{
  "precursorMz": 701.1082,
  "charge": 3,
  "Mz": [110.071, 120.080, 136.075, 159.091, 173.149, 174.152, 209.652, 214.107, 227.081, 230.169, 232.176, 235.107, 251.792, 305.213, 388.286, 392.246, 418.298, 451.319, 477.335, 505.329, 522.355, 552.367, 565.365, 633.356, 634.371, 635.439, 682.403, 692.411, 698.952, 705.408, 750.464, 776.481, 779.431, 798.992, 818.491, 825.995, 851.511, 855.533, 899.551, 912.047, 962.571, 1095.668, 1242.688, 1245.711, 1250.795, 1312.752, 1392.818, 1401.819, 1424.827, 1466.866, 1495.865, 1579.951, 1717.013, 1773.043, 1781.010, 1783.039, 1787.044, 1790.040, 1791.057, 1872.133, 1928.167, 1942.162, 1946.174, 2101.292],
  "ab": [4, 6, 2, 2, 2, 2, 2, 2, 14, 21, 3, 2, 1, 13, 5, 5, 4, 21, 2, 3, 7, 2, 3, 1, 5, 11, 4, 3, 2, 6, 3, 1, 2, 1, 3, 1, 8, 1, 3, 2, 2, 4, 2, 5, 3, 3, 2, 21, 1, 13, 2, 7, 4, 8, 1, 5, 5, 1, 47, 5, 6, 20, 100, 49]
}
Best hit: [TMTpro]-SIEALK[TMTpro]TDLAK[TMTpro]
Estimated confidence: 99%
Runners-up: -
Mods: a TMTpro tag on the N-terminus, a TMTpro tag on K6 and a TMTpro tag on K11
Elemental formula: C76[13C]21H168N16[15N]6O27
Error: +2.5 ppm
Explained intensity: 33%
Backbone bonds with an ion: 10 of 10
Precursor neutral mass: 2100.303 Da
Order not shown by the fragments: none
Explained peaks: 305.213: tag ion, 392.246: b1, 451.319: y1, 477.335: a2, 505.329: b2, 522.355: y2, 634.371: b3, 635.439: y3, 698.952: y7++, 705.408: b4, 750.464: y4, 798.992: y9++, 818.491: b5, 825.995: b10++, 851.511: y5, 855.533: y10++, 1250.795: b6, 1466.866: b8, 1579.951: b9, 2101.292: p

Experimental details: Peptides were generated by digestion with trypsin. Instrument for these spectra: Orbitrap Exploris 480. Processing: isotope clusters collapsed and converted to charge 1; other peaks left as measured.